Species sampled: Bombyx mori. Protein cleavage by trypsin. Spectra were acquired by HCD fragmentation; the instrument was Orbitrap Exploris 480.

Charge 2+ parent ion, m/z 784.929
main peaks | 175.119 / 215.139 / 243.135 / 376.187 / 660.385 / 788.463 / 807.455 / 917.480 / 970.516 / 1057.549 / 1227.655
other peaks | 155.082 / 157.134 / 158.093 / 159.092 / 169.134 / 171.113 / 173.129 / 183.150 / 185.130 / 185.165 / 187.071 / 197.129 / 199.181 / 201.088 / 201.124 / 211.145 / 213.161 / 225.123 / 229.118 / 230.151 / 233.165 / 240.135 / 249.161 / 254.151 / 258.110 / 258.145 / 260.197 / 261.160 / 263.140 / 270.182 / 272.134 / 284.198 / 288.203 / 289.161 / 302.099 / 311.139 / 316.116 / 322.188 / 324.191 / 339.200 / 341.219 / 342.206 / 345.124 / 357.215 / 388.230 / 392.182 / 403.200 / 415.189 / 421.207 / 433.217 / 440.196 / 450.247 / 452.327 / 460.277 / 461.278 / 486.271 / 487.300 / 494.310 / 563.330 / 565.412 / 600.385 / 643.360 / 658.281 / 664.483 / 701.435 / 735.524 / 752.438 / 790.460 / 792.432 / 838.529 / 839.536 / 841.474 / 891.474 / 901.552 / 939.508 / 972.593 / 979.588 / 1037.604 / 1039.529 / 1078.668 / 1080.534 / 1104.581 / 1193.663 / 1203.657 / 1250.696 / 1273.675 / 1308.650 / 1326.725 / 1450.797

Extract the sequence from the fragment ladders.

In neutral form, the 2+ precursor at m/z 784.929 has a mass of 1567.843 Da.

y ladder, read from the C-terminal end, beginning with water plus a proton (19.018):
y1 175.119: +156.101 = R
y2 322.188: +147.069 = F
y3 450.247: +128.059 = Q
y4 563.330: +113.083 = L/I
y5 660.385: +97.055 = P
y6 807.455: +147.070 = F
y7 970.516: +163.061 = Y
y8 1057.549: +87.033 = S
y(n) 1227.655: +170.106 = a gap (could be A + V, or G + L/I, in either order)
y(n) 1326.725: +99.070 = V
MH+ minus the last y ion: 242.13 = a gap (could be E + L/I, or K + N, in either order)

b-ion ladder, read starting at the N-terminus, from a single proton (1.007):
b2 243.135: +242.128 = a gap (could be E + L/I, or K + N, in either order)
b3 342.206: +99.071 = V

What the steps support is [242.128 Da]V[170.106 Da]SYFPLQFR; they leave the rest open. Read L as L or I.

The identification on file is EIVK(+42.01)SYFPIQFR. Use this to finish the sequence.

EI weighs 242.127, for the gap of 242.128.
K(+42.01) weighs 170.106, for the gap of 170.106.
Its calculated mass is 1567.840 Da, and the precursor gives 1567.843.

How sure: 0.90
Interpreted peaks:
- y1-NH3, 158.093
- y1, 175.119
- int(PI-CO), 183.150
- int(IV-CO), 185.165
- int(PI), 211.145
- int(IV), 213.161
- a2, 215.139
- b2-H2O, 225.123
- int(K(+42.01)S-CO), 230.151
- int(K(+42.01)S-H2O), 240.135
- b2, 243.135
- int(K(+42.01)S), 258.145
- int(VK(+42.01)), 270.182
- int(YF), 311.139
- y2, 322.188
- b3-H2O, 324.191
- b3, 342.206
- int(VK(+42.01)S), 357.215
- int(K(+42.01)SY-H2O), 403.200
- int(K(+42.01)SY), 421.207
- y3-NH3, 433.217
- y3, 450.247
- int(FPIQ), 486.271
- y4, 563.330
- y5-NH3, 643.360
- y5, 660.385
- y6, 807.455
- y7, 970.516
- y8-H2O, 1039.529
- y8, 1057.549
- y9, 1227.655
- y10, 1326.725